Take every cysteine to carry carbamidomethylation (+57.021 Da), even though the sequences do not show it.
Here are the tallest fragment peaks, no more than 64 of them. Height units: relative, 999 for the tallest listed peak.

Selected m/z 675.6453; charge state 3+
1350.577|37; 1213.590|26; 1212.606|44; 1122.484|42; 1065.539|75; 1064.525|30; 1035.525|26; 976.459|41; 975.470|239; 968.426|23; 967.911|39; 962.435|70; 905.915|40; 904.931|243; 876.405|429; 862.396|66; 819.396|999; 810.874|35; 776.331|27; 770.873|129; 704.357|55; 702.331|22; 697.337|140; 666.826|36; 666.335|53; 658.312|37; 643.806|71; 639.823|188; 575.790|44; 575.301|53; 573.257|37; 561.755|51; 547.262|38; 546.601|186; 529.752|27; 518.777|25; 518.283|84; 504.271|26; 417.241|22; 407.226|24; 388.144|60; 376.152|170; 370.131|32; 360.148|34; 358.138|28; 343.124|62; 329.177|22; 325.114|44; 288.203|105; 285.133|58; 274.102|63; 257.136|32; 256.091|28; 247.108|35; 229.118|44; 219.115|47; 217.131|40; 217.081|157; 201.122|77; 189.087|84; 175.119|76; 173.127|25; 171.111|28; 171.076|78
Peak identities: {"y1 +R": 175.12, "y2 +L": 288.20, "y3 +E": 417.24, "y8 2+": 518.28, "y9 2+ +D": 575.79, "y10 2+ +Q": 639.82, "y11 2+ +D": 697.34, "y12 2+ +F": 770.87, "y13 2+ +P": 819.40, "y14 2+ +N": 876.41, "y15 2+ +G": 904.93, "y16 2+ +D": 962.44, "b2 +TD": 217.08, "b3 +G": 274.10, "b4 +N": 388.14, "y13-NH3 2+": 810.87, "b3-H2O": 256.09, "b4-H2O": 370.13, "a2": 189.09, "a4": 360.15, "internal DI-CO": 201.12, "internal DI": 229.12}
Sequence: TDGNPFDQDIYGREELR (prob. 99%)
PTMs: none; Formula: C86H129N25O32; Error: -4.7 ppm; Explained intensity: 59%; Bonds covered: 12 of 16; Precursor neutral mass: 2023.914 Da; Order taken from the database: I10-E14

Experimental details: The sample is from Cricetulus griseus. Sample conditions: strain: CHO-K1 (monoclonal antibody producing); material: cells; medium: SFM-II; treatment: 37 °C (no shift). Protein digestion was performed with trypsin. Spectra from Orbitrap Eclipse, fragmentation method HCD.